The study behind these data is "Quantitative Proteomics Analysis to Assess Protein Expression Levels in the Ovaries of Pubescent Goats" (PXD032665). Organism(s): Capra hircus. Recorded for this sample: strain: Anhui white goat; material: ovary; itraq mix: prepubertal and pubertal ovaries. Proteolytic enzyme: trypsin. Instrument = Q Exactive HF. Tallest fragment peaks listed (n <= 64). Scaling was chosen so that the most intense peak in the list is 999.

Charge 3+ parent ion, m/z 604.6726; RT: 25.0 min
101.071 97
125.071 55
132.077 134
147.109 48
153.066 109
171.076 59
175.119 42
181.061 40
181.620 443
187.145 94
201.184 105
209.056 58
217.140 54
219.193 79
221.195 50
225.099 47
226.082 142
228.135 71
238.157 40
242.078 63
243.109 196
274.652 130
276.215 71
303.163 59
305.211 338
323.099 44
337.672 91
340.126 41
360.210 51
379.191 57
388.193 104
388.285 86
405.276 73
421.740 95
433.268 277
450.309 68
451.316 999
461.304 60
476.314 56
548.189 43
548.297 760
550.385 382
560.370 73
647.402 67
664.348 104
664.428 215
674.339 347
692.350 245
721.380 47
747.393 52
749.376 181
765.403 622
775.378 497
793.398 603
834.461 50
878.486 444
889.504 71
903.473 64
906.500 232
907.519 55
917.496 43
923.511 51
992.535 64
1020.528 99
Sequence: (itraq8)-AD(cam)GSTINQNVK(itraq8)
Posterior probability: 35%
Fragment matches:
101.071 97 imm(Q)
125.071 55 ?
132.077 134 ?
147.109 48 ?
153.066 109 ?
171.076 59 ?
175.119 42 ?
181.061 40 ?
181.620 443 ?
187.145 94 ?
201.184 105 ?
209.056 58 ?
217.140 54 ?
219.193 79 ?
221.195 50 ?
225.099 47 ?
226.082 142 ?
228.135 71 int(IN)
238.157 40 ?
242.078 63 ?
243.109 196 int(NQ)
274.652 130 ?
276.215 71 ?
303.163 59 ?
305.211 338 intact tag
323.099 44 ?
337.672 91 ?
340.126 41 ?
360.210 51 ?
379.191 57 ?
388.193 104 ?
388.285 86 ?
405.276 73 ?
421.740 95 ?
433.268 277 ?
450.309 68 ?
451.316 999 y(1)
461.304 60 ?
476.314 56 ?
548.189 43 ?
548.297 760 b(2)
550.385 382 y(2)
560.370 73 ?
647.402 67 y(3)-NH3
664.348 104 ?
664.428 215 y(3)
674.339 347 b(4)-H2O
692.350 245 b(4)
721.380 47 ?
747.393 52 ?
749.376 181 ?
765.403 622 a(5)
775.378 497 ?
793.398 603 b(5)
834.461 50 ?
878.486 444 ?
889.504 71 y(5)-NH3
903.473 64 ?
906.500 232 p(2+)
907.519 55 ?
917.496 43 ?
923.511 51 ?
992.535 64 a(7)
1020.528 99 b(7)